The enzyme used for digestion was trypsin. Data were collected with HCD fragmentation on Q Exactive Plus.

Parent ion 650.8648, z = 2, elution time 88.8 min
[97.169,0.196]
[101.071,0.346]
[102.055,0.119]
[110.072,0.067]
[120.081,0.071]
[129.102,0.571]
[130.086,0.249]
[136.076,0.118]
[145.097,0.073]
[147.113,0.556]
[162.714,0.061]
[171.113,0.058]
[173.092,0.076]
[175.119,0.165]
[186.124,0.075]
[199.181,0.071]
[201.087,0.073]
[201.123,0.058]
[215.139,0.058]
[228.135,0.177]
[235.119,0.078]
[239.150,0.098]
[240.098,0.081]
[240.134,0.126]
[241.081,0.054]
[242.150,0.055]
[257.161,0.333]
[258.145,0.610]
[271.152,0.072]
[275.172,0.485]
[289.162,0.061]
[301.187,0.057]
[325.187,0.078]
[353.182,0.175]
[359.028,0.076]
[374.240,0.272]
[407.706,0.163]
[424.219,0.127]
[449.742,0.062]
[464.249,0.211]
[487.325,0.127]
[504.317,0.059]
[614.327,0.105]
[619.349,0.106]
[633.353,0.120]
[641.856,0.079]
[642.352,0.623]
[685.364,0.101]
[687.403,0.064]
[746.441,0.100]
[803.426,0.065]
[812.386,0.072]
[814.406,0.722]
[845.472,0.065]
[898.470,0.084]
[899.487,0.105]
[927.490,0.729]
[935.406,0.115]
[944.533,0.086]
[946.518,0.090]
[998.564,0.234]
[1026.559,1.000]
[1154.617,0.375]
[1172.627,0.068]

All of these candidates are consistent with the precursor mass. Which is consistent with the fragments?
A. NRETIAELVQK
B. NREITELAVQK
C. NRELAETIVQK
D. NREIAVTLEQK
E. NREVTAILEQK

A, NRETIAELVQK. b and y ions matched in the spectrum: 14 for A, 10 for B, 11 for C, 5 for D and 5 for E.

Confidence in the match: secure, 99%
Labelled peaks:
101.071  immonium Q
102.055  immonium E
129.102  y(1)-H2O
130.086  y(1)-NH3
147.113  y(1)
173.092  internal AE-CO
201.087  internal AE
215.139  internal TI
228.135  internal VQ
257.161  y(2)-H2O
258.145  y(2)-NH3
271.152  b(2)
275.172  y(2)
374.240  y(3)
407.706  b(7)(2+)
464.249  b(8)(2+)
487.325  y(4)
614.327  b(5)
641.856  parent-H2O(2+)
642.352  parent-NH3(2+)
685.364  b(6)
687.403  y(6)
814.406  b(7)
927.490  b(8)
998.564  a(9)
1026.559  b(9)
1154.617  b(10)